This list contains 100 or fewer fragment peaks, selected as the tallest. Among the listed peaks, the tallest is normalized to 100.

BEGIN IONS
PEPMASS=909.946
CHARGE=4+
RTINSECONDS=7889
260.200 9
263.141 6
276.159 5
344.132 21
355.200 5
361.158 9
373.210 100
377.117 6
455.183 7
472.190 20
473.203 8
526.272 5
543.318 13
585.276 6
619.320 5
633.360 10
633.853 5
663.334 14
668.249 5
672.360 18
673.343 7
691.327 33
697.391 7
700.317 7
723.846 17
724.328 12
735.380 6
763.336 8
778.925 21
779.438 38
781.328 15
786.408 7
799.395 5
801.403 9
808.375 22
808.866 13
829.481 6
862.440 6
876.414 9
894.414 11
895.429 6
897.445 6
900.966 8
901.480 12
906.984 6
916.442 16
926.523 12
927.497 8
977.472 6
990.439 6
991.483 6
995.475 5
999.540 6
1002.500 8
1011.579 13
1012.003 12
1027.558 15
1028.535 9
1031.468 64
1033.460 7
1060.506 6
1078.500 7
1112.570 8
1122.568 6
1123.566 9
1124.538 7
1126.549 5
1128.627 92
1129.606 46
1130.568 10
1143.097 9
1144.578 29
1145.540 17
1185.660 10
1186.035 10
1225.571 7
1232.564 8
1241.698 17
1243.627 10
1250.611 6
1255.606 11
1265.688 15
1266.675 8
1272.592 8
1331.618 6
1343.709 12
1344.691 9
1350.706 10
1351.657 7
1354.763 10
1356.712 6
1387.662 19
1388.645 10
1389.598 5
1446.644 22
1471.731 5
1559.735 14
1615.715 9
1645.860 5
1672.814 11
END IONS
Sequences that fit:
#1 C[Carbamidomethyl]SEGSFLLTTFPRPVTVEPMDQLDDEEGLPEK | very likely
Formula: C158H246N38O56S2 | Calculated monoisotopic mass: 3635.7011 Da | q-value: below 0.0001 | Protein: Non-POU domain-containing octamer-binding protein (NONO, Q15233) | Organism: Homo sapiens | Precursor neutral mass: 3635.755 Da
Peak assignments: 276.16 is y2, 344.13 is internal PMD, 355.20 is y3-H2O, 373.21 is y3, 377.12 is b3, 472.19 is internal PMDQ, 543.32 is y5, 585.28 is internal PMDQL, 668.25 is b6, 672.36 is y6, 781.33 is b7, 801.40 is y7, 808.38 is y14²⁺, 876.41 is b8-H2O, 894.41 is b8, 897.45 is b16²⁺, 916.44 is y8, 995.48 is b9, 1002.50 is b18-H2O²⁺, 1031.47 is y9, 1078.50 is b10-H2O, 1126.55 is y10-H2O, 1130.57 is y30³⁺, 1225.57 is b11-H2O, 1255.61 is y11-NH3, 1272.59 is y11, 1387.66 is y12, 1615.72 is y14, 1672.81 is b30-NH3²⁺

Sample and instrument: The sample analysed here came from Homo sapiens. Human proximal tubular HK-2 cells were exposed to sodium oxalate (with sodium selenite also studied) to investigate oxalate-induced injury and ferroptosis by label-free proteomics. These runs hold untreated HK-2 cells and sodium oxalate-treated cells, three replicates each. Conditions of this sample: strain: HK-2; material: cells. The peptides result from digestion with trypsin. Acquisition details: instrument Q Exactive, fragmentation HCD.